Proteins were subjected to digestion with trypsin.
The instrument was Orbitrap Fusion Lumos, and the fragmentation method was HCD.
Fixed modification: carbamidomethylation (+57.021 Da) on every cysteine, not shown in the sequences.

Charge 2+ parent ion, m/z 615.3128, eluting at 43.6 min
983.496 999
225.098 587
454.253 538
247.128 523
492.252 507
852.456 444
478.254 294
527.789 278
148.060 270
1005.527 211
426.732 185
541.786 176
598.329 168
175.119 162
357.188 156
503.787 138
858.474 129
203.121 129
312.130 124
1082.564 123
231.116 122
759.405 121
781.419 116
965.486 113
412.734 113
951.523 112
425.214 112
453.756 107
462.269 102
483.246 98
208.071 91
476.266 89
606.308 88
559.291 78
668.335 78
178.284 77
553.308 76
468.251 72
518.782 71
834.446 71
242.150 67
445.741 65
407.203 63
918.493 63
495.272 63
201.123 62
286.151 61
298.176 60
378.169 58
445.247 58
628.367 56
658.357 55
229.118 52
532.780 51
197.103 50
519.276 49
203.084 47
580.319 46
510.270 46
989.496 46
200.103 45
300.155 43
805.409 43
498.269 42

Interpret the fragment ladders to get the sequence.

A neutral mass of 1228.611 Da follows from the precursor at m/z 615.3128 with charge 2+.

Reading the y ions from the C-terminus, with water plus a proton (19.018) as the start:
y1 148.060: +129.042 = E
y2 247.128: +99.068 = V
y3 378.169: +131.041 = M
y? 805.409: +427.240 = an unassigned stretch
y? 918.493: +113.084 = L/I
y? 1005.527: +87.034 = S
From the final y ion to the whole peptide (MH+): 224.09 = a gap consistent with H + S

Reading from the N-terminal end, the b series starts at a proton (1.007):
b2 225.098: +224.091 = a gap consistent with H + S
b3 312.130: +87.032 = S
b4 425.214: +113.084 = L/I
b5 553.308: +128.094 = K
b6 668.335: +115.027 = D
b7 781.419: +113.084 = L/I
b8 852.456: +71.037 = A
b9 983.496: +131.040 = M
b10 1082.564: +99.068 = V
Last b ion to whole peptide (MH+, less water): 129.04 = E

These steps get as far as [gap 224.091]SLKDLAMVE, leaving the gaps open. L = Leu or Ile.

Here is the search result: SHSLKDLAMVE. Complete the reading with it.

The gap of 224.091 is SH, calculated 224.091.
Peptide mass: 1228.612 Da (calculated).

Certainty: confident
Annotated peaks: 148.060 is y1, 197.103 is a2, 201.123 is int. SL, 203.084 is int. AM, 203.121 is int. MV-CO, 225.098 is b2, 229.118 is y2-H2O, 231.116 is int. MV, 247.128 is y2, 300.155 is int. DLA, 312.130 is b3, 378.169 is y3, 407.203 is b4-H2O, 425.214 is b4, 426.732 is b8++, 483.246 is b9-H2O++, 492.252 is b9++, 532.780 is b10-H2O++, 541.786 is b10++, 553.308 is b5, 606.308 is p-H2O++, 668.335 is b6, 781.419 is b7, 805.409 is y7, 834.446 is b8-H2O, 852.456 is b8, 918.493 is y8, 965.486 is b9-H2O, 983.496 is b9, 1005.527 is y9, 1082.564 is b10